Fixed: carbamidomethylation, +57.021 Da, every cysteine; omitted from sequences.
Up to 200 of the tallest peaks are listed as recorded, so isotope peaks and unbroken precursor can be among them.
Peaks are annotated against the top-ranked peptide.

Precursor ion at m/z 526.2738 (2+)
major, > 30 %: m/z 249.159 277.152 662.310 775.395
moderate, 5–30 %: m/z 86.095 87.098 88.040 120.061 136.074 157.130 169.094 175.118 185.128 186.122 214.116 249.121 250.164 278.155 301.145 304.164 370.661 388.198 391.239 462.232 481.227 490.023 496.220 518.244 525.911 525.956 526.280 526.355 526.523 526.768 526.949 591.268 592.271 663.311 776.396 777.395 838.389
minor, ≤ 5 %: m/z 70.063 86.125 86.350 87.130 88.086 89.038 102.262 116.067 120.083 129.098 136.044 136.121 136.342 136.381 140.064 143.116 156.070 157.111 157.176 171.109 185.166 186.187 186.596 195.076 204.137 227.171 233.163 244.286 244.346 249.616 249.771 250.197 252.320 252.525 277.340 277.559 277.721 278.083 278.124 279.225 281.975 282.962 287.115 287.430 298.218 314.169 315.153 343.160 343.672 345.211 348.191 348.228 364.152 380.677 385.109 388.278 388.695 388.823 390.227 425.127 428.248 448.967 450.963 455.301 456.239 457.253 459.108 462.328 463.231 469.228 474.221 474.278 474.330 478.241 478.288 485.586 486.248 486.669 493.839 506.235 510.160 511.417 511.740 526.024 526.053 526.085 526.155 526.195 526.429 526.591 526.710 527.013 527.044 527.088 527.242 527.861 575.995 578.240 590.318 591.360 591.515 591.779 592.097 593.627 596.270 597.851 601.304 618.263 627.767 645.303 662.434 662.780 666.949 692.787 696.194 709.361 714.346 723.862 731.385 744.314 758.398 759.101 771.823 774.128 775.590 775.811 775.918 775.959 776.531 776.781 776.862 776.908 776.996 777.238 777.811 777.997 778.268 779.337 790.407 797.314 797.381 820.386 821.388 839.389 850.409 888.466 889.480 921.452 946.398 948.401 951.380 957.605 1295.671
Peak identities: 175.12 y1, 304.16 y2, 462.23 y4, 591.27 y5, 662.31 y6, 775.40 y7, 388.20 y7(2+), 888.47 y8, 277.15 b2, 590.32 b5, 249.16 a2, 185.13 internal LA, 314.17 internal LAE, 86.10 Imm-L/I, 136.07 Imm-Y, 250.16 a2 iso1, 388.70 y7(2+) iso1, 663.31 y6 iso1
Ranked matches:
1) YILAEGTER (secure, 99%)
PTMs: none
Monoisotopic mass: 1050.5346 Da
Matched intensity: 45%
Order not shown by the fragments: G6-T7

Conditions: The specimen is from Haloferax mediterranei ATCC 33500. Conditions of this sample: strain: R-4 (ATCC 33500); material: membrane fraction (detergent micelles); genotype: wild type; treatment: anaerobic with 50 mM nitrate (denitrifying); time: 6 days anaerobic incubation; medium: 20% salt water with 0.5% yeast extract; extract: Triton X-100 solubilised membrane proteins; method: reversed-phase peptide LC, positive ESI QTOF, Auto MS/MS. The digestion used trypsin. Fragmentation was done with CID.